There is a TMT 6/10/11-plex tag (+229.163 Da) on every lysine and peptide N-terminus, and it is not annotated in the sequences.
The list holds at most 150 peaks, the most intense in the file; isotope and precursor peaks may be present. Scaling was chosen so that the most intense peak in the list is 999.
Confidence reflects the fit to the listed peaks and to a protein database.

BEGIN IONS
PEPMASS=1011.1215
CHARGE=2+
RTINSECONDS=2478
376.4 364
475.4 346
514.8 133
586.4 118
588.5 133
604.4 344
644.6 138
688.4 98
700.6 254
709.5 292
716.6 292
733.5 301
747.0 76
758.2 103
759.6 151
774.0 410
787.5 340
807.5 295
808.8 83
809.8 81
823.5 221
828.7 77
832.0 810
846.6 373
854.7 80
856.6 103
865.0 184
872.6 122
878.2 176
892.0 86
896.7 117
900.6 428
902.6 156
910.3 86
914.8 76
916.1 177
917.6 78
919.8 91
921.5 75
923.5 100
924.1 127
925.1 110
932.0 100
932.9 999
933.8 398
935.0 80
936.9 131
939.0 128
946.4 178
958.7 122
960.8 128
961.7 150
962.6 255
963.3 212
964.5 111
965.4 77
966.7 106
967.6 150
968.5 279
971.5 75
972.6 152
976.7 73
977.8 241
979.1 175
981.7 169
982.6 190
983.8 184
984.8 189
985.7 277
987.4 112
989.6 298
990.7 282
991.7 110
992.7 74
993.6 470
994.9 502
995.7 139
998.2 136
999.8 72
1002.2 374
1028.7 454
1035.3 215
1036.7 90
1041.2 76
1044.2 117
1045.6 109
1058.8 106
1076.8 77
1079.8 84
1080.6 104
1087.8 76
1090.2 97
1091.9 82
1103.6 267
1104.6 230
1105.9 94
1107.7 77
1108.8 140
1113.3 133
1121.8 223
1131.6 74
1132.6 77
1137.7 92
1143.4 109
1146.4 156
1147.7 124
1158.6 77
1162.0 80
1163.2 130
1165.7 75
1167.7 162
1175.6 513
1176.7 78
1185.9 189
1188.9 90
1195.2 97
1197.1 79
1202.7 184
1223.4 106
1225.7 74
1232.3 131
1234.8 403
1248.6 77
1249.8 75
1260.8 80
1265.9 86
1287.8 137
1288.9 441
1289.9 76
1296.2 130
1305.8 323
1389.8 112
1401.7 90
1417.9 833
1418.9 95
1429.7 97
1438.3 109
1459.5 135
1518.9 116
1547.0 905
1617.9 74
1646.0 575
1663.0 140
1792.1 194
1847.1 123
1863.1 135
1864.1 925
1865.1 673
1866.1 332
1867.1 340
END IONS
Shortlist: {"EKALQFLEEVK": "99%"}
PTMs: only the fixed ones
Calculated monoisotopic mass: 2020.2177 Da
Precursor mass error: +5.3 ppm
Explained intensity: 36%
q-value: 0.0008
Protein's organism: Homo sapiens
Matched peaks: y1 at 376.4 | y2 at 475.4 | y3 at 604.4 | y4 at 733.5 | y5 at 846.6 | y6 at 993.6 | y8 at 1234.8 | y9 at 1305.8 | y10 at 1663.0 | y10++ at 832.0 | b2 at 716.6 | b3 at 787.5 | b4 at 900.6 | b5 at 1028.7 | b6 at 1175.6 | b7 at 1288.9 | b8 at 1417.9 | b9 at 1547.0 | b9++ at 774.0 | b10 at 1646.0 | y3-H2O at 586.4 | y7-H2O at 1103.6 | b6-NH3 at 1158.6 | a2 at 688.4 | a3 at 759.6 | a4 at 872.6 | a10 at 1617.9 | precursor-H2O++ at 1002.2 | b6 M+1 at 1176.7 | b7 M+1 at 1289.9 | b8 M+1 at 1418.9

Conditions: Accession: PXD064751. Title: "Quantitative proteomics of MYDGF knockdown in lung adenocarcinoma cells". Sampled organism(s): Homo sapiens. Proteolytic enzyme: trypsin. MS2 spectra: CID, acquired on Orbitrap Fusion Lumos. Fragment masses are of low resolution, good to about 0.5 m/z.